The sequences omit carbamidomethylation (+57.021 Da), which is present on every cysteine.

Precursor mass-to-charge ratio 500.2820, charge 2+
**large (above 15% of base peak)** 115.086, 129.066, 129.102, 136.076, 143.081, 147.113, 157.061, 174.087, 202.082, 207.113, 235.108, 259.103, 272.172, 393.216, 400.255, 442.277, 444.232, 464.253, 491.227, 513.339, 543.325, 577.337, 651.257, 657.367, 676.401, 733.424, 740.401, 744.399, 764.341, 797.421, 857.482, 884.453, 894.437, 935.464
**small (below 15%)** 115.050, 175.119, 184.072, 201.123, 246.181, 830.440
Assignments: 175.119 [y1]; 272.172 [y2]; 442.277 [y4]; 543.325 [y5]; 657.367 [y6]; 744.399 [y7]; 857.482 [y8]; 143.081 [b2]; 115.086 [a2]
Putative peptide: AALSNTGIPR (99%)
Molecular formula: C42H74N14O14 | Calculated monoisotopic mass: 998.5509 Da | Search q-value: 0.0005 | Measured neutral mass: 998.549 Da | Residues the ladder does not order: G7-I8

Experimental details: The sample under study is from Nicotiana benthamiana. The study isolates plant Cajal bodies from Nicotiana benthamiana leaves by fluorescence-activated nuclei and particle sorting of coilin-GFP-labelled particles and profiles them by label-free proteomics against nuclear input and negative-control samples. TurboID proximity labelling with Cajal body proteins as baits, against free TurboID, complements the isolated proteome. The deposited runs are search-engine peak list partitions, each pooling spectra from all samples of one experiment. Recorded for this sample: material: leaf nuclear fractions and isolated Cajal bodies; extract: fluorescence-activated sorted nuclei and particles, crosslink reversed; method: label-free, Orbitrap Exploris 480, top20 HCD; pooled peak list. Digestion protease: trypsin. Processing: isotope clusters collapsed and converted to charge 1; other peaks left as measured.